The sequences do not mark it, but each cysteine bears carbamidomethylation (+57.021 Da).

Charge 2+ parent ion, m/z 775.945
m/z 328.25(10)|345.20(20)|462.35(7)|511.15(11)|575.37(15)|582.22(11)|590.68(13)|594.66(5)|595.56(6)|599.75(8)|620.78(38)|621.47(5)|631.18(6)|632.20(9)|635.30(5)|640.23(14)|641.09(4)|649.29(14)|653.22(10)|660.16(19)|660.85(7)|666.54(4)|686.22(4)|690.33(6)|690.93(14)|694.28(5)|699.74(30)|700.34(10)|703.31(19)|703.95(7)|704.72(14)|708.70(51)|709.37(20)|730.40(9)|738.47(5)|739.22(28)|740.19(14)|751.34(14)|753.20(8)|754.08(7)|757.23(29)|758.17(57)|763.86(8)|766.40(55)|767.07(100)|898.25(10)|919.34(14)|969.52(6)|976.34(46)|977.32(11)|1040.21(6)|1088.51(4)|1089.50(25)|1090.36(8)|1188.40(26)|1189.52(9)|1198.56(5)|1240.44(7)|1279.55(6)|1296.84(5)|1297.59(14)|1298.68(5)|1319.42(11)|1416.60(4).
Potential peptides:
#1 K(+6)PMVLGHEAAGTVTK(+6) (prob. 99%)
Mods: a heavy SILAC label on K1 and a heavy SILAC label on K15 | Chemical formula: C55[13C]12H115N19O20S | Monoisotopic mass: 1549.8689 Da | Bonds covered: 11 of 14 | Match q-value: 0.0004 | Species: Mus musculus | Measured neutral mass: 1549.875 Da | Order taken from the database: H7-E8, G11-T12, T14-K15
Marked peaks:
b3-H2O: 345.20
b4: 462.35
y5: 511.15
b5: 575.37
y6: 582.22
y12^2+: 594.66
b12^2+: 599.75
b6: 632.20
y7-H2O: 635.30
b13^2+: 649.29
y7: 653.22
y13^2+: 660.16
b14^2+ or y14-H2O^2+: 699.74
y14^2+: 708.70
b7-H2O: 751.34
parent-H2O^2+: 767.07
b8: 898.25
y9: 919.34
b9: 969.52
y10: 976.34
y10 isotope: 977.32
y11: 1089.50
y11 isotope: 1090.36
b12: 1198.56
b13-H2O: 1279.55
b13: 1297.59
b13 isotope: 1298.68
y14: 1416.60

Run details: Species of origin: Mus musculus. Recorded for this sample: strain: TtT/GF; material: cultured cells; silac mix: vehicle (light) and SB431542 TGFβ receptor I inhibitor (heavy); fraction: fraction 21. The digestion used trypsin. The instrument used was LTQ Orbitrap. Expect fragment mass errors of up to 0.5 m/z.